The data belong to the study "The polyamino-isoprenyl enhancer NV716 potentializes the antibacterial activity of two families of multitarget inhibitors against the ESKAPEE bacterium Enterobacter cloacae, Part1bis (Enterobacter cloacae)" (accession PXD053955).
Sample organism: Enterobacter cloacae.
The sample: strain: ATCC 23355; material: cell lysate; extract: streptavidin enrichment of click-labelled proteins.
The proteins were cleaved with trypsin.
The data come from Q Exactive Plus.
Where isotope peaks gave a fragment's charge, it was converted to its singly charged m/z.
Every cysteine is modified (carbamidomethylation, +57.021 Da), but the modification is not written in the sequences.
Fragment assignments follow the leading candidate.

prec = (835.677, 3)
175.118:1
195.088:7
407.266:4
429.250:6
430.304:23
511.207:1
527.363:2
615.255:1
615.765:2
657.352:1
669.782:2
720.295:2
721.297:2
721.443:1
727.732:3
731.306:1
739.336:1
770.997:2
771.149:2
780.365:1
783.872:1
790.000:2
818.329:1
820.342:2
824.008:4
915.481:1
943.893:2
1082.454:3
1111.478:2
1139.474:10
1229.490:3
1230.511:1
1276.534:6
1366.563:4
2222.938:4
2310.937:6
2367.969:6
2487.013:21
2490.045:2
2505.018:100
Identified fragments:
precursor 2505.018
y12 1139.474
b2 195.088
y13 1276.534
y24 2310.937
y25 2367.969
b14 1366.563
b13 1229.490
y11 1082.454
y1 175.118
y15^2+ 731.306
b13^2+ 615.255
Proposed peptides:
* HGSGSGHSSSYGQHGSGSGWS[+27.9949]SSSGR: less likely, 5%
* HGSGSGHSSSYGQHGSGSGWSS[+27.9949]SSGR: less likely, 5%
* HGSGSGHSSSYGQHGSGSGWSSS[+27.9949]SGR: less likely, 5%
* HGSGSGHSSSYGQHGSGSGWSSSS[+27.9949]GR: less likely, 5%
* anything else: more likely than not, 80%
Neutral mass: 2504.009 Da